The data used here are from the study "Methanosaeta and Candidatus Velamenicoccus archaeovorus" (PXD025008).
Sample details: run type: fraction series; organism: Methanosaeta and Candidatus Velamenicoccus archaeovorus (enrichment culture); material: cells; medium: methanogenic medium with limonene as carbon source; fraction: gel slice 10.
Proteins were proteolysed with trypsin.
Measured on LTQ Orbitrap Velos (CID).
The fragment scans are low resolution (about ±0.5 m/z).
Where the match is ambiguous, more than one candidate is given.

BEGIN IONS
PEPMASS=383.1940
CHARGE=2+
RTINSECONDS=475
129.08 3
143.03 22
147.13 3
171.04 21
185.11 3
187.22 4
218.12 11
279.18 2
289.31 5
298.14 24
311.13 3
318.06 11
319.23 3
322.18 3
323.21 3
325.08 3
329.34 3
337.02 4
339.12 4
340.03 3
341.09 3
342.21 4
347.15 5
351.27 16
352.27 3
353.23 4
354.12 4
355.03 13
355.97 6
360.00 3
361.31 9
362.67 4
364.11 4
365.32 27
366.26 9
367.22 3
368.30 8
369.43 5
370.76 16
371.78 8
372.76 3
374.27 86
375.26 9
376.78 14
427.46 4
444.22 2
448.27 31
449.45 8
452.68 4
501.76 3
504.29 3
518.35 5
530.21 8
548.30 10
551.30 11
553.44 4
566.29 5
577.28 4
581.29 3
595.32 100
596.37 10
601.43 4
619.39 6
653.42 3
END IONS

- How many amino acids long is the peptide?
  The peptide is 7 residues long.

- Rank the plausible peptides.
  GLM[Oxidation]TEAK - 99%

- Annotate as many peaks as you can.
  y1 +K 147.13, y2 +A 218.12, y3 +E 347.15, y4 +T 448.27, y5 +M[Oxidation] 595.32, y5++ 298.14, y6++ +L 355.03, b2 +GL 171.04, b3 +M[Oxidation] 318.06, b5 +TE 548.30, b6 +A 619.39, y5-H2O 577.28, b5-H2O 530.21, a2 143.03, parent-H2O++ 374.27, y4 isotope 449.45, y5 isotope 596.37